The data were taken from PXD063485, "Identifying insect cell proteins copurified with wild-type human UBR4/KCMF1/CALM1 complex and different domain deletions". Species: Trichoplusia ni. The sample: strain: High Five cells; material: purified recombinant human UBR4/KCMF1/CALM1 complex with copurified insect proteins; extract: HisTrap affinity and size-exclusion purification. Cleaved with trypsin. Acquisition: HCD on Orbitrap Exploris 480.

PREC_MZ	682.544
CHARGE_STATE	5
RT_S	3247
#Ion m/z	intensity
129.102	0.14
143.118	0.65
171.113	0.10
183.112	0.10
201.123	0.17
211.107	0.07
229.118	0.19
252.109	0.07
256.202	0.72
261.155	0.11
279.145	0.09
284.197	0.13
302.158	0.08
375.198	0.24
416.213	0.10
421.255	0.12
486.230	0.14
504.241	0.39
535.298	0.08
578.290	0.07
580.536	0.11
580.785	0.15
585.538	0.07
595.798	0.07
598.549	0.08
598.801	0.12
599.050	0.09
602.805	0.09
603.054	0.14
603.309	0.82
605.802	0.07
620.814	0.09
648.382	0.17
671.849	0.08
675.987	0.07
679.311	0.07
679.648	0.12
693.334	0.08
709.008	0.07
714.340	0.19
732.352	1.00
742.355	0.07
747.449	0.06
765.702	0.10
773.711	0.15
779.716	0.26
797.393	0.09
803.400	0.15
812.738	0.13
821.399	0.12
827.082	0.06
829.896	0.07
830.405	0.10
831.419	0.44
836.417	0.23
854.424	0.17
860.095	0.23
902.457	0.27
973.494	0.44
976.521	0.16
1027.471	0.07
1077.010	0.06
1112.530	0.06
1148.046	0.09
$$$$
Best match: (+57.02)-LIHNLVNDQHTNSDHKPTNTVAAVEVENNK
How sure: 85%
Lower-ranked matches: -
Molecular formula: C143H230N46O51 | Intensity explained: 75% | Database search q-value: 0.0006 | Observed mass: 3407.684 Da
Peaks accounted for: 129.102 = y1-H2O, 143.118 = a1, 171.113 = b1, 183.112 = internal TV-H2O, 201.123 = internal TV, 211.107 = internal VE-H2O, 229.118 = internal VE, 252.109 = internal HN, 256.202 = a2, 261.155 = y2, 284.197 = b2, 302.158 = y5²⁺, 375.198 = y3, 416.213 = y7²⁺, 421.255 = b3, 486.230 = y4-H2O, 504.241 = y4, 535.298 = b4, 603.309 = y5, 648.382 = b5, 671.849 = b11²⁺, 714.340 = y6-H2O, 732.352 = y6, 747.449 = b6, 779.716 = b20³⁺, 812.738 = b21³⁺, 829.896 = b14²⁺, 830.405 = b14²⁺+i, 831.419 = y7, 836.417 = b22³⁺, 860.095 = b23³⁺, 902.457 = y8, 973.494 = y9, 976.521 = b8